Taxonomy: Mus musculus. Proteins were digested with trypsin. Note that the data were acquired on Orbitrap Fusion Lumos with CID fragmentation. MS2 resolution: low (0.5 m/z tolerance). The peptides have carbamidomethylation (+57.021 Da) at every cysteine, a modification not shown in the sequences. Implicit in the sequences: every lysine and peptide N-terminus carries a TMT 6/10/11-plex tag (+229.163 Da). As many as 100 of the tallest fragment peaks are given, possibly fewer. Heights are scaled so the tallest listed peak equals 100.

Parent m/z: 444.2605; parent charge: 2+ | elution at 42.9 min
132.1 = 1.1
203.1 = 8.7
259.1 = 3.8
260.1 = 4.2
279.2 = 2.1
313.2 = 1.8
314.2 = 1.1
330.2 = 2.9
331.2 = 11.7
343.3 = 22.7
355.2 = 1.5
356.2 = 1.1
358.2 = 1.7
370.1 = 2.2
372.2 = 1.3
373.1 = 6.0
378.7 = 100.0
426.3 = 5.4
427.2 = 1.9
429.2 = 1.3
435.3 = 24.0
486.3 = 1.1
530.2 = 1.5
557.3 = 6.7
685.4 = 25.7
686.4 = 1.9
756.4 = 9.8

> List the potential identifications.
1. QAGAQAL - 0.99

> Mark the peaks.
132.1: y1
203.1: y2
330.2: a1
331.2: y3
358.2: b1
429.2: b2
435.3: precursor-H2O++
486.3: b3
557.3: b4
685.4: b5
686.4: b5 iso1
756.4: b6

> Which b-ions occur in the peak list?
b1, b2, b3, b4, b5 and b6.